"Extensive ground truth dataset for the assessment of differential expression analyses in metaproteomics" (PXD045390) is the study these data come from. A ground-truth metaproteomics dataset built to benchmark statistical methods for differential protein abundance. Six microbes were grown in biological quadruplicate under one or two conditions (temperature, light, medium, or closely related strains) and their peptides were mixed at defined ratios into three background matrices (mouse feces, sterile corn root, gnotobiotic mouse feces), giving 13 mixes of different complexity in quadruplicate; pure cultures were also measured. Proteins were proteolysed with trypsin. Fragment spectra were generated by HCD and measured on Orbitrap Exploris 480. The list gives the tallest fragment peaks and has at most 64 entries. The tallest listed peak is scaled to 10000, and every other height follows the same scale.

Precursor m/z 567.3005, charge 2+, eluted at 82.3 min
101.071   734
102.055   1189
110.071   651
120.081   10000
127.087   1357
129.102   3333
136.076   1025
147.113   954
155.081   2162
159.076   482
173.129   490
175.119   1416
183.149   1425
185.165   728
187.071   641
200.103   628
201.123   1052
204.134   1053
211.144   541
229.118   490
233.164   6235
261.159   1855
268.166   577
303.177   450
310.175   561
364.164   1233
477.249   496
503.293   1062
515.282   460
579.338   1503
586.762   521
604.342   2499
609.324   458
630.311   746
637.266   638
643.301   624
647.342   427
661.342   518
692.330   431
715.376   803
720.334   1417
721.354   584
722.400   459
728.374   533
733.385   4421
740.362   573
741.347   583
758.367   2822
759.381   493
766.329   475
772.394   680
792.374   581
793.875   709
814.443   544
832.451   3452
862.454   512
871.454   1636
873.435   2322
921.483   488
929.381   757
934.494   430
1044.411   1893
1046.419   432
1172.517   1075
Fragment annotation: 147.11 y1, 310.18 y2, 609.32 y5, 772.39 y6, 873.44 y7, 261.16 b2, 129.10 y1-18, 233.16 a2, 102.06 Imm-E, 120.08 Imm-F, 136.08 Imm-Y
Putative peptide: FLTYEGIYK, probability 0.99
Modifications: none
Molecular formula: C56H80N10O15
Calculated monoisotopic mass: 1132.5805 Da
Mass error: +5.3 ppm
Intensity explained: 36%
Probable co-eluting peptide: IFGPIKDYEC[Carbamidomethyl]LC[Carbamidomethyl]GK [z=3] - 204.13 y2, 364.16 y3, 477.25 y4, 929.38 y7, 1044.41 y8